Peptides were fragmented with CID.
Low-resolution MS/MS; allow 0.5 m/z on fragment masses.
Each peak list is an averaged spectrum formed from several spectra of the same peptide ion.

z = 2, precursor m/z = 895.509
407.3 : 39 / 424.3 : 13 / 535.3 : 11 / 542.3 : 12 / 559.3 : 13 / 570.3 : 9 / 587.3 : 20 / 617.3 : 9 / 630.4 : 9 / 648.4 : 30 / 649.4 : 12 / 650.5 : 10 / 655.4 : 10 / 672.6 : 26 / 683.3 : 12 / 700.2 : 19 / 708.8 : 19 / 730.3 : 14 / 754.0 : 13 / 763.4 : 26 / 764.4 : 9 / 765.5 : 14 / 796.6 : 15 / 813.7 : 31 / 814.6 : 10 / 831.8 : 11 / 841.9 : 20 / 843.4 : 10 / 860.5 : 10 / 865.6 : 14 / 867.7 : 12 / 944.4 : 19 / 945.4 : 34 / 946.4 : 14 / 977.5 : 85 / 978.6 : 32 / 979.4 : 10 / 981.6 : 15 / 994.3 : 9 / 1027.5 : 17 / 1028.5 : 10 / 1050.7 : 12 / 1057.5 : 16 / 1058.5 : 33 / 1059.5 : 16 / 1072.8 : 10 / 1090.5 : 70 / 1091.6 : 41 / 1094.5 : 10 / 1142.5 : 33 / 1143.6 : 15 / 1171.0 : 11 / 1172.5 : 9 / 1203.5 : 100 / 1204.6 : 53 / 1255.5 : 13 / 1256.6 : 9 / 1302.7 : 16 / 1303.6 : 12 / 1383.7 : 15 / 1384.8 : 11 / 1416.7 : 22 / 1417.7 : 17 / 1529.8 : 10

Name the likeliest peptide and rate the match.
YPLNVLIVDDIKPYK
Estimated probability: 99%
Also possible: none

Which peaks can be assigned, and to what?
407.3: y3; 535.3: y4; 559.3: a5; 570.3: b5-NH3; 587.3: b5; 630.4: y5-H2O; 648.4: y5; 649.4: y5 iso1; 683.3: b6-NH3; 700.2: b6; 708.8: y12++; 763.4: y6; 764.4: y6 iso1; 765.5: y13++; 977.5: y8; 978.6: y8 iso1; 1027.5: b9; 1028.5: b9 iso1; 1090.5: y9; 1091.6: y9 iso1; 1142.5: b10; 1143.6: b10 iso1; 1203.5: y10; 1204.6: y10 iso1; 1255.5: b11; 1256.6: b11 iso1; 1302.7: y11; 1303.6: y11 iso1; 1383.7: b12; 1384.8: b12 iso1; 1416.7: y12; 1417.7: y12 iso1; 1529.8: y13

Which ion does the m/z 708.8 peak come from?
m/z 708.8 corresponds to y12++, i.e. the last 12 residues (NVLIVDDIKPYK), charge 2+.

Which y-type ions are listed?
y3, y4, y5, y6, y8, y9, y10, y11, y12 and y13.

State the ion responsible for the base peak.
The peak at m/z 1203.5 is assigned to y10, which represents the last 10 residues (LIVDDIKPYK), charge 1+.